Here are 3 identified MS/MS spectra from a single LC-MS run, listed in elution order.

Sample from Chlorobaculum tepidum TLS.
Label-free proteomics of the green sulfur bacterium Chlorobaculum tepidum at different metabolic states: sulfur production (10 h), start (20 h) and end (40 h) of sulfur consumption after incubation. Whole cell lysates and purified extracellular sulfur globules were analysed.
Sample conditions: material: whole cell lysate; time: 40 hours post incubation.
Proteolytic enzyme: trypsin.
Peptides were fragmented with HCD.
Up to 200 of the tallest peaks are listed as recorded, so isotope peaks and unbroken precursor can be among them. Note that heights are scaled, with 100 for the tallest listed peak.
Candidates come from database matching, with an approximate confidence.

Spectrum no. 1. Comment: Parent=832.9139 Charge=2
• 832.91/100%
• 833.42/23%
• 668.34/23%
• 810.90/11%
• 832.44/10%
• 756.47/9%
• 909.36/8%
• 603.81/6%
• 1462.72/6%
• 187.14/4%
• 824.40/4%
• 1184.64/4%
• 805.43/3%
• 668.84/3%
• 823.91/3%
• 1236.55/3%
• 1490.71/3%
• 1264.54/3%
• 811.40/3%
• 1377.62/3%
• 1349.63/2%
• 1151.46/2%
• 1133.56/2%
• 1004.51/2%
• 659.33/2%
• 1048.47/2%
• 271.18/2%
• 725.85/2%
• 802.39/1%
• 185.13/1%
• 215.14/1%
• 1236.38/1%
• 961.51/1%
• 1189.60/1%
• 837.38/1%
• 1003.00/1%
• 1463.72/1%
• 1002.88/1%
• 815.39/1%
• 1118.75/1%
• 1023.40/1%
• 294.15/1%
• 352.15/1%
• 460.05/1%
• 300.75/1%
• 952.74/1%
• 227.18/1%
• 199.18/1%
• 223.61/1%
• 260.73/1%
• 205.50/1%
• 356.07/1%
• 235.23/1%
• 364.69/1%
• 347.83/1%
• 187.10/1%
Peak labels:
- 187.14: a2
- 215.14: b2
- 271.18: y2-17
- 352.15: b3
- 725.85: y14^2
- 756.47: y7
- 823.91: prec-18^2
- 832.91: prec^2
- 833.42: prec^2+i
- 909.36: b9
- 1023.40: b10
- 1151.46: b12
- 1184.64: y12
- 1236.55: a13
- 1264.54: b13
- 1349.63: a14
- 1377.62: b14
- 1462.72: a15
- 1463.72: a15+i
- 1490.71: b15
Proposed peptide: TLDEGQAGDNAGLLLR and a sodium ion in place of a proton (+21.982 Da), position not fixed by the fragments (prob. 0.90)
Observed mass: 1663.813 Da

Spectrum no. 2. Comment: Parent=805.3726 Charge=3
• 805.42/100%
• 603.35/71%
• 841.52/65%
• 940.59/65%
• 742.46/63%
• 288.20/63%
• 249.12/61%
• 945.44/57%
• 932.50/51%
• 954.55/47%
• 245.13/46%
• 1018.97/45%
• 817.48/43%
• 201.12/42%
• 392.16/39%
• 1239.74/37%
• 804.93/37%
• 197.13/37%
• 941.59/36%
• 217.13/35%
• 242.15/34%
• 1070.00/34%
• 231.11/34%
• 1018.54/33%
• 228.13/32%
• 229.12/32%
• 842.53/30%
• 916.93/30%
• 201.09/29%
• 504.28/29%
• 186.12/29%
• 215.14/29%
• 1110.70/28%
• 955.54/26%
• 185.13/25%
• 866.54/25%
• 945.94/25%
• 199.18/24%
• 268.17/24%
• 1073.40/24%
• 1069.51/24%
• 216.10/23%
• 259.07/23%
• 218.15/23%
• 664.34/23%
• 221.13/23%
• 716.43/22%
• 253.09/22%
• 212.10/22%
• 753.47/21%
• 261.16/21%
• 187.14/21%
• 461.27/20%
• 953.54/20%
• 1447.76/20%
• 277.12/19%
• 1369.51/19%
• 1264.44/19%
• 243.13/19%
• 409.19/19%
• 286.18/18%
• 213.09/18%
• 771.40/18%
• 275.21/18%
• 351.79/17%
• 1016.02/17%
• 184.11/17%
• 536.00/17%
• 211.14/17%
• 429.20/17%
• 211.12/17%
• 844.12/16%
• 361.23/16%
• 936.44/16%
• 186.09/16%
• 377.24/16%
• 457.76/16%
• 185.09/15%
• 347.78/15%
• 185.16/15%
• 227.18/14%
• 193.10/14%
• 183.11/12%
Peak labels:
- 249.12: a2
- 277.12: b2
- 288.20: y2
- 504.28: y4
- 603.35: y5
- 716.43: y6
- 817.48: y7
- 916.93: y16^2
- 932.50: y8
- 936.44: y17-18^2
- 945.44: y17^2
- 945.94: y17^2+i
- 1018.97: y18^2
- 1069.51: y19^2
- 1369.51: b12
Proposed peptide: EFTFGGEDETFSIDTLVSEIR plus a sodium ion in place of a proton (+21.982 Da), site not determined (prob. 0.90)
Observed mass: 2413.096 Da

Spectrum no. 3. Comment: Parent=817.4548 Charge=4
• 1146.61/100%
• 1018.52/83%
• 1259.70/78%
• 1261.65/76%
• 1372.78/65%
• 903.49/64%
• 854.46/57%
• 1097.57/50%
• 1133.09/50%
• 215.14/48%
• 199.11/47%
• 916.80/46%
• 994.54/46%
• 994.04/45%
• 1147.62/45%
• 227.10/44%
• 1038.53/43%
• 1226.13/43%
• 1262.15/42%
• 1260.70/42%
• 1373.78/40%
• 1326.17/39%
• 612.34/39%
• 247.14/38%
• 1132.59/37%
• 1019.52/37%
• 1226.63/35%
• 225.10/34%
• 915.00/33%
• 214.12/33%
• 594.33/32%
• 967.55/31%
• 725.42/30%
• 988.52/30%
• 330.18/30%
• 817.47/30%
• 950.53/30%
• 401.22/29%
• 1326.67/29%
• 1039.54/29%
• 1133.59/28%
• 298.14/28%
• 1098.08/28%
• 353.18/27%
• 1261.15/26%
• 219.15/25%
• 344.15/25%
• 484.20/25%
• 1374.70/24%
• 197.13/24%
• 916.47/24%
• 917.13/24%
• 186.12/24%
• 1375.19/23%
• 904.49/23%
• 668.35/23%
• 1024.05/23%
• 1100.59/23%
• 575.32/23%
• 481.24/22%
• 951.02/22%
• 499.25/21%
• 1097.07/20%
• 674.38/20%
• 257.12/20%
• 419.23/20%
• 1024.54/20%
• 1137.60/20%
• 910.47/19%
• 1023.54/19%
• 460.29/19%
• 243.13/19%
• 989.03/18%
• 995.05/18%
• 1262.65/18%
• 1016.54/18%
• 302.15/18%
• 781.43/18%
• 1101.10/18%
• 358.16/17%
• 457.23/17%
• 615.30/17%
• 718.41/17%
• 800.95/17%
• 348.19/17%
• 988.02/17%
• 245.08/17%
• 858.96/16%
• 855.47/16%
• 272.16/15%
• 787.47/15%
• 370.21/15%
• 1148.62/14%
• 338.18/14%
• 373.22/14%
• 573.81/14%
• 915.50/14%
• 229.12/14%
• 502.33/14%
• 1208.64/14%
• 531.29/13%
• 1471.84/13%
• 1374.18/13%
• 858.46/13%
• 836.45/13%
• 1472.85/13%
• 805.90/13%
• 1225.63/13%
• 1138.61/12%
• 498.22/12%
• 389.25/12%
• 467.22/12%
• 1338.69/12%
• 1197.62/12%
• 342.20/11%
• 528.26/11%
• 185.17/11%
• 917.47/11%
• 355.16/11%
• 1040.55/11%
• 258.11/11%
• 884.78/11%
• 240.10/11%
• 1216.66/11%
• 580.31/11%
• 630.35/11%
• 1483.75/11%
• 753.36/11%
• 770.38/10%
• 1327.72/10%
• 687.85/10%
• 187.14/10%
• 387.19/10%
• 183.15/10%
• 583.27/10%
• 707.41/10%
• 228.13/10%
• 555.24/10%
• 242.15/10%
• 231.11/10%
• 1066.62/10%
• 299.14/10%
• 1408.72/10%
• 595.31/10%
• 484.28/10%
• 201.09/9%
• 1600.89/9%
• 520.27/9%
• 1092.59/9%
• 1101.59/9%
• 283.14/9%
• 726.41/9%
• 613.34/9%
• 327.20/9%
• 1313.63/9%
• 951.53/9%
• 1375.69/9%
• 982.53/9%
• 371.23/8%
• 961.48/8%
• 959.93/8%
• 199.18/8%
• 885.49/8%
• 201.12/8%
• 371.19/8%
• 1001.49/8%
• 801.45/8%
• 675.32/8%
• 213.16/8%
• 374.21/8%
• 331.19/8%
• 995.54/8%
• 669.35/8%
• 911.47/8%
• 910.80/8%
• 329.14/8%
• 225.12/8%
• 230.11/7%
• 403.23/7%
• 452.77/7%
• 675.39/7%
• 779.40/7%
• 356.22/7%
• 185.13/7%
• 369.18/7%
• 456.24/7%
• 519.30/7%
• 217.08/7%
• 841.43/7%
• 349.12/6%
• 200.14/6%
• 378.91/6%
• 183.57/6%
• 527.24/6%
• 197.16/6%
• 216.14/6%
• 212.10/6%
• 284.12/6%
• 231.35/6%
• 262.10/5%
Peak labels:
- 186.12: y3-18^2
- 215.14: a2
- 216.14: a2+i
- 225.12: b2-18
- 243.13: b2
- 272.16: internal-SAL
- 327.20: internal-IVN
- 342.20: internal-EIV
- 344.15: internal-DEV
- 353.18: b3-18
- 356.22: internal-LIE
- 358.16: internal-LDE
- 370.21: internal-IQQ
- 371.19: b3
- 371.23: internal-VSAL
- 387.19: internal-SALD
- 389.25: y3
- 456.24: internal-EIVN
- 457.23: internal-LDEV
- 481.24: b4-18
- 484.28: internal-QLIE
- 499.25: b4
- 502.33: y4
- 573.81: y10^2
- 594.33: b5-18
- 595.31: b5-17
- 612.34: b5
- 630.35: y11^2
- 707.41: b6-18
- 718.41: y6
- 725.42: b6
- 800.95: y14^2
- 801.45: y14^2+i
- 836.45: b7-18
- 854.46: b7
- 855.47: b7+i
- 858.46: y15^2
- 858.96: y15^2+i
- 885.49: y24^3
- 903.49: y8
- 904.49: y8+i
- 915.00: y16^2
- 915.50: y16^2+i
- 950.53: y17^2
- 951.02: y17^2+i
- 951.53: y17^2+2i
- 967.55: b8
- 994.04: y18^2
- 994.54: y18^2+i
- 995.05: y18^2+2i
- 995.54: y18^2+3i
- 1001.49: y9-17
- 1018.52: y9
- 1019.52: y9+i
- 1066.62: b9
- 1100.59: y20^2
- 1101.10: y20^2+i
- 1101.59: y20^2+2i
- 1146.61: y10
- 1147.62: y10+i
- 1148.62: y10+2i
- 1259.70: y11
- 1260.70: y11+i
- 1372.78: y12
- 1373.78: y12+i
- 1471.84: y13
- 1472.85: y13+i
- 1600.89: y14
Proposed peptide: EIQQLIEIVNVSALDEVIIKDGQSEITLR via the M+1 peak (prob. 0.99)
Modifications: none | Elemental formula: C143H245N37O49 | Cleavages seen: 22 of 28 | Observed mass: 3265.790 Da (M+1 peak) | Stretches of unproven order: E1-I2, N10-V11, G22-Q23, S24-E25, T27-R29